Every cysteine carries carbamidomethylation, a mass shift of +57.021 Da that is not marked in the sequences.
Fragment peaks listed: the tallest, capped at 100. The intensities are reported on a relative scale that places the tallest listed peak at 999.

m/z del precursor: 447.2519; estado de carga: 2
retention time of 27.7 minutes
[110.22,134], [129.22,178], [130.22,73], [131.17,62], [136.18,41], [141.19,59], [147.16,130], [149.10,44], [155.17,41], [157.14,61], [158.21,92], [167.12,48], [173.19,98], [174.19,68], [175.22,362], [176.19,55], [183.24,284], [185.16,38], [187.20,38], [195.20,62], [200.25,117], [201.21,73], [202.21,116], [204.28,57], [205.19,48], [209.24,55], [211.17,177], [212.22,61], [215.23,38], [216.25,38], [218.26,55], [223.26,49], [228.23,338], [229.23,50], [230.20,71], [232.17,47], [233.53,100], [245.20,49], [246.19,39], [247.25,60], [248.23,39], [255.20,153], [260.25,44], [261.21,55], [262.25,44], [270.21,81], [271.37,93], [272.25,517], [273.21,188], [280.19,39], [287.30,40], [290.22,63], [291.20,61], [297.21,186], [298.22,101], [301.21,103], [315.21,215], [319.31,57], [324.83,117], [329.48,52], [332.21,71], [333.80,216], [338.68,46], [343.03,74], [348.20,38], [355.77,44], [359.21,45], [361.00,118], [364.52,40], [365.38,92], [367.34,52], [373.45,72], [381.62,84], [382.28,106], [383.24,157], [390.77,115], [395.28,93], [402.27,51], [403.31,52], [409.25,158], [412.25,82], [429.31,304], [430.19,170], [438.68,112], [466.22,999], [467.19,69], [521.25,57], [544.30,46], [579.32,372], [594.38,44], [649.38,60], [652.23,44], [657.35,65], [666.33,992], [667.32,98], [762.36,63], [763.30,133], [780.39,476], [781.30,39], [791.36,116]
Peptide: LNSLGHPR
Posterior probability: 99%
Other contenders: -
Modifications: none | Calculated monoisotopic mass: 892.4879 Da | Precursor mass error: +1.5 ppm | Explained intensity: 49% | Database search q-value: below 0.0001 | Neutral mass: 892.489 Da | Order not shown by the fragments: none
Assignments:
110.22 → Imm-H
157.14 → y1-H2O
175.22 → y1
200.25 → a2
211.17 → b2-NH3
228.23 → b2
255.20 → y2-NH3
272.25 → y2
297.21 → b3-H2O
315.21 → b3
333.80 → y6²⁺
390.77 → y7²⁺
409.25 → y3
466.22 → y4
579.32 → y5
649.38 → y6-NH3
666.33 → y6
667.32 → y6 M+1
780.39 → y7
781.30 → y7 M+1

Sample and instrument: The sample originates from Salmonella phage SPN3US. The sample: material: cells; medium: M9CA medium with glucose. Digested with trypsin. Instrument for these spectra: Orbitrap Fusion Lumos. The fragment scans are low resolution (about ±0.5 m/z).